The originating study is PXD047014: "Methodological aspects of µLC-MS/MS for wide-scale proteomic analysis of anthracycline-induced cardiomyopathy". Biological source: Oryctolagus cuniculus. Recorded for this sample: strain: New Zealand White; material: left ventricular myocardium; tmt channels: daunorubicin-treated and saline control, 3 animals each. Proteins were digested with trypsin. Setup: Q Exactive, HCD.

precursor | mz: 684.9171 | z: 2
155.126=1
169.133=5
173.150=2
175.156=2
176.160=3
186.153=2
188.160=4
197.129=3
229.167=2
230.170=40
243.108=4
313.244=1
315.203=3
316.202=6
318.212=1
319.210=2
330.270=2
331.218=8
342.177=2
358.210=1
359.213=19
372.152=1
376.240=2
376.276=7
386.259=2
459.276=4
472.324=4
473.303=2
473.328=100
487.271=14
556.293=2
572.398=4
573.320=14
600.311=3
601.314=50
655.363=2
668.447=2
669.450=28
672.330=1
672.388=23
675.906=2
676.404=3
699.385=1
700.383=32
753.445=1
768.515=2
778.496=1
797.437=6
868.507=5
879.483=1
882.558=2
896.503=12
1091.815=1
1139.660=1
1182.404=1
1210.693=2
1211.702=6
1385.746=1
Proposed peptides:
1. [TMT6plex]-EQNVPVPK[TMT6plex] [confident, 99%]
Elemental formula: C56[13C]8H107N13[15N]2O17
Monoisotopic mass: 1367.8178 Da
Taxon: Oryctolagus cuniculus
Residues whose order the peaks leave open: none
Ion assignments:
169.133,int. VP-CO
197.129,int. VP
230.170,whole tag
243.108,int. QN
331.218,a1
342.177,int. QNV
359.213,b1
376.276,y1
459.276,a2
473.328,y2
487.271,b2
572.398,y3
573.320,a3
601.314,b3
669.450,y4
672.388,a4
675.906,precursor-H2O++
676.404,precursor-NH3++
700.383,b4
768.515,y5
797.437,b5
868.507,a6
879.483,b6-NH3
882.558,y6
896.503,b6